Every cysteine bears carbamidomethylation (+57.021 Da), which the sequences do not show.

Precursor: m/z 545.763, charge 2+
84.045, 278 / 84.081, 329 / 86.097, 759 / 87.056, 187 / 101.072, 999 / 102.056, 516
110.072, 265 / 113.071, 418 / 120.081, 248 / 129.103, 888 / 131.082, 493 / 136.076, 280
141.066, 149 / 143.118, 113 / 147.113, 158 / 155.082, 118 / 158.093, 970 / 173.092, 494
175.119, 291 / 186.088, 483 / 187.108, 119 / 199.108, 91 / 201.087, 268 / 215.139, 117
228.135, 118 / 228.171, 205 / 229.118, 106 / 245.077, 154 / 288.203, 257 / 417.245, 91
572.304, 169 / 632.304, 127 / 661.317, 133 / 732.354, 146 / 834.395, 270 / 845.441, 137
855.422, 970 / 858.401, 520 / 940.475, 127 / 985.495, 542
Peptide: EDVADLCLR, very low / AENTQEELR selected as M+1, very low
More than one sequence is compatible with the scan.
Observed mass: 1089.511 Da
Ion assignments, taking the likeliest candidate: 175.119 = y1; 288.203 = y2; 245.077 = b2; 158.093 = y1-NH3; 102.056 = a1; 84.045 = imm(E-H2O); 86.097 = imm(L/I)

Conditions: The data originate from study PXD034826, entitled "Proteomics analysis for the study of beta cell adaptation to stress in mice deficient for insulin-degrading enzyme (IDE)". Sample origin: Mus musculus. Sample conditions: strain: NOD; material: pancreatic islets. Protease for the digest: trypsin. The instrument was timsTOF. Where isotope peaks gave a fragment's charge, it was converted to its singly charged m/z.